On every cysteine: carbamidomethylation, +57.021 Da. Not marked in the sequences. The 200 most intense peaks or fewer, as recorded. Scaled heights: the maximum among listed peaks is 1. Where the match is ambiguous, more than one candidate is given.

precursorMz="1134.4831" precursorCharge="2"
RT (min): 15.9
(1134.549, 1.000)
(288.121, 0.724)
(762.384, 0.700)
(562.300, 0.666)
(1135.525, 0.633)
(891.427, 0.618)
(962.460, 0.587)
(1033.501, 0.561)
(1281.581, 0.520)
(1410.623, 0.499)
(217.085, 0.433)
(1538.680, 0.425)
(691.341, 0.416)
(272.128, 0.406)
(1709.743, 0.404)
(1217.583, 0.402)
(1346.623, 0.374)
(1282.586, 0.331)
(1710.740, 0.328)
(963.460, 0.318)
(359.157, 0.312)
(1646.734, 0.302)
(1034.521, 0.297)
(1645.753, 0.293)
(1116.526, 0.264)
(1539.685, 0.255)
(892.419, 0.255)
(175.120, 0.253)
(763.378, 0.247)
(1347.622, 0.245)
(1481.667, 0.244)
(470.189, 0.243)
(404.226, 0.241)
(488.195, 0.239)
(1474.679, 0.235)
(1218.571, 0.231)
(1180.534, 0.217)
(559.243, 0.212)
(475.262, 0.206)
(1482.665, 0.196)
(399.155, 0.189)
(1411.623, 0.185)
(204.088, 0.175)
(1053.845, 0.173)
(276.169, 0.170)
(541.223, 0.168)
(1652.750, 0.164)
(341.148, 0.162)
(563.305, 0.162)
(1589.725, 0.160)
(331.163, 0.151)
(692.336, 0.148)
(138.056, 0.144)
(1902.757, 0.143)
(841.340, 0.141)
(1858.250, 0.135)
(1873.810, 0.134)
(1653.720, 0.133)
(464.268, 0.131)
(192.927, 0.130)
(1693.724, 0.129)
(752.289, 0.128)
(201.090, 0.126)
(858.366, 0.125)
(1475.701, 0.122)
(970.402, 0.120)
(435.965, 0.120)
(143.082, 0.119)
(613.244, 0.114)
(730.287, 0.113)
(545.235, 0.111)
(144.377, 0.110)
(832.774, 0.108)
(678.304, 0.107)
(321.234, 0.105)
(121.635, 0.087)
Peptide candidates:
1) SEAAEAGNGAETM[Oxidation]AAEAESAQTR (confidence 99%)
Modifications: oxidation on M13
Calculated monoisotopic mass: 2266.9608 Da
Mass error: -4.0 ppm
Taxon: Homo sapiens
Observed mass: 2266.952 Da
Matched peaks:
143.082	int. AA
175.120	y1
201.090	int. EA
217.085	b2
272.128	int. EAA
276.169	y2
288.121	b3
331.163	a4
341.148	b4-H2O
359.157	b4
404.226	y3
470.189	b5-H2O
475.262	y4
488.195	b5
541.223	b6-H2O
559.243	b6
562.300	y5
563.305	y5 isotope
691.341	y6
762.384	y7
841.340	b10-NH3
858.366	b10
891.427	y8
962.460	y9
963.460	y9 isotope
1033.501	y10
1180.534	y11
1217.583	y12-CH4SO
1281.581	y12
1282.586	y12 isotope
1346.623	y13-CH4SO
1347.622	y13-CH4SO isotope
1410.623	y13
1411.623	y13 isotope
1474.679	y15-CH4SO
1481.667	y14
1482.665	y14 isotope
1538.680	y15
1539.685	y15 isotope
1645.753	y17-CH4SO
1652.750	y16
1709.743	y17
1710.740	y17 isotope

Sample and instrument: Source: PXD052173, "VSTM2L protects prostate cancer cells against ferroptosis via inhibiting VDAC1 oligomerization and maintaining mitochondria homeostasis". Species: Homo sapiens. Enzyme: trypsin. The mass spectrometer used was Q Exactive HF, with HCD as the fragmentation method.